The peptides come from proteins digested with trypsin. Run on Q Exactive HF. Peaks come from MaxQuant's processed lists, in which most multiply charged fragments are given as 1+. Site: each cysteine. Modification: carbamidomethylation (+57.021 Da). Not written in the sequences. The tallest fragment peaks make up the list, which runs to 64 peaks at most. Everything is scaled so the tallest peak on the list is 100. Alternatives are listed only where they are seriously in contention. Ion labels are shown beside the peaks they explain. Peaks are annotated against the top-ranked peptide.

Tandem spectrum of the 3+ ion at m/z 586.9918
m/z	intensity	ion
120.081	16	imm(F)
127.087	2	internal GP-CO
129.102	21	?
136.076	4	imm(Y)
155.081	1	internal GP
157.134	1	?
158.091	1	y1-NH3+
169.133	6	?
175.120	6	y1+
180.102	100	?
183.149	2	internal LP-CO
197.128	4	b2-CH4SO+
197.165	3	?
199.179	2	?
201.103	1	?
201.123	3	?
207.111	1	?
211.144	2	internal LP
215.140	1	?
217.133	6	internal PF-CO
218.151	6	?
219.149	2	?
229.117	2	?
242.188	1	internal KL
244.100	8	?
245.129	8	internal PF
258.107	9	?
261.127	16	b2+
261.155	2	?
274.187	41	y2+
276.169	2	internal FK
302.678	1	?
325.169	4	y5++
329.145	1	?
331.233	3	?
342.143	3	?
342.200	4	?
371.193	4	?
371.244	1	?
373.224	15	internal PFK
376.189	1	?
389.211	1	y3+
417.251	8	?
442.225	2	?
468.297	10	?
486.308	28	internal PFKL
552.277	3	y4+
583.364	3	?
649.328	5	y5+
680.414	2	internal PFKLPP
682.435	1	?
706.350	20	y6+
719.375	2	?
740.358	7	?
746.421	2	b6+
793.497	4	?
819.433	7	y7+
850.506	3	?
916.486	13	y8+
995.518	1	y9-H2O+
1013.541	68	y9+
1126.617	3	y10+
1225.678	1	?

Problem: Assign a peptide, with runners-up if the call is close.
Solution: IM[+15.9949]PFKLPPLGPYDVR
Assignment confidence: 99%
Runners-up: none in contention

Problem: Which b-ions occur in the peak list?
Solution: b2 and b6.